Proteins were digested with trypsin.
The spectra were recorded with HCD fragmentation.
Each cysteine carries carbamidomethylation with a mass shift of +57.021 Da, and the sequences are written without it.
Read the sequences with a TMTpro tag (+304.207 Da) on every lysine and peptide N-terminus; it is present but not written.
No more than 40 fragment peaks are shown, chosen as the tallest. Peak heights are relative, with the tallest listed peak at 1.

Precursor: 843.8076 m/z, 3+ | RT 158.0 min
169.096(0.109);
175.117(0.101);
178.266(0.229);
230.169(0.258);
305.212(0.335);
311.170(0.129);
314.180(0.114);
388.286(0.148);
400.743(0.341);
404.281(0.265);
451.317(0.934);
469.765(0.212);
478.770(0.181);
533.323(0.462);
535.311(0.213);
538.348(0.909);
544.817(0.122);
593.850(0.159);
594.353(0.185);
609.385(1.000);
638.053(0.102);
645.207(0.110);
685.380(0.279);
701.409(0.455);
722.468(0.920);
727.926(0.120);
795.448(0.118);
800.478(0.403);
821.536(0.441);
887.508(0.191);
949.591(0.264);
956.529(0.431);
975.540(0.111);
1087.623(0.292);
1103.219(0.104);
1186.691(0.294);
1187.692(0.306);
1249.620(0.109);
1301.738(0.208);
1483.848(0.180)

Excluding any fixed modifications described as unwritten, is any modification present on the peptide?
Yes. Modification(s): phosphorylation on S11.

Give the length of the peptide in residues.
It has 18 residues.

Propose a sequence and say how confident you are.
VEPAVSSIVNS(+79.97)IQVLASK [good]; else VEPAVSS(+79.97)IVNSIQVLASK [speculative]
The doubt is over which residue is modified.

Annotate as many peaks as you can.
169.096 [PA internal], 305.212 [whole tag], 404.281 [b1], 451.317 [y1], 533.323 [b2], 538.348 [y2], 609.385 [y3], 701.409 [b4], 722.468 [y4], 800.478 [b5], 821.536 [y5], 887.508 [b6], 949.591 [y6], 956.529 [b7-H2O], 1087.623 [b8], 1186.691 [b9], 1187.692 [b9 13C]

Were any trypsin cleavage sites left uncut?
None.